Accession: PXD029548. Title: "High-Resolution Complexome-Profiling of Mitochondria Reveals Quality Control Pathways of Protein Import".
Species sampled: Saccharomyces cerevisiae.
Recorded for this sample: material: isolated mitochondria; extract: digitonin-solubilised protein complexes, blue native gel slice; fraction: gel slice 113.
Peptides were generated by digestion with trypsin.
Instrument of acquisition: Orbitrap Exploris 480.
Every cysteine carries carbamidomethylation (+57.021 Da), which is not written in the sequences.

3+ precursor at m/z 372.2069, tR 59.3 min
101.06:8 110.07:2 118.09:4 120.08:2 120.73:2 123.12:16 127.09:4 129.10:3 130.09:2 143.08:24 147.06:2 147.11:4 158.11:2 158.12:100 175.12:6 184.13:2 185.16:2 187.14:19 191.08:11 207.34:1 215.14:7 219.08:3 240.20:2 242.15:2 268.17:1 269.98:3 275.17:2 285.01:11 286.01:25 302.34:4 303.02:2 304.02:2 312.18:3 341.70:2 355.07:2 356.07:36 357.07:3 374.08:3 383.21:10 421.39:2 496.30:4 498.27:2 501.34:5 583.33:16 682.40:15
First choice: SMTIVSIAHR (0.99)
PTMs: none | Formula: C47H83N15O14S | Monoisotopic mass: 1113.5965 Da | Cleavages seen: 7 of 9 | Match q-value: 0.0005 | Species: Saccharomyces cerevisiae | Stretches of unproven order: S1-M2, T3-I4
Peak identities:
m/z 583.33: y5
m/z 682.40: y6
m/z 191.08: a2
m/z 383.21: y3
m/z 175.12: y1
m/z 496.30: y4
m/z 219.08: b2
m/z 312.18: y2
m/z 110.07: immonium H
m/z 341.70: y6(2+)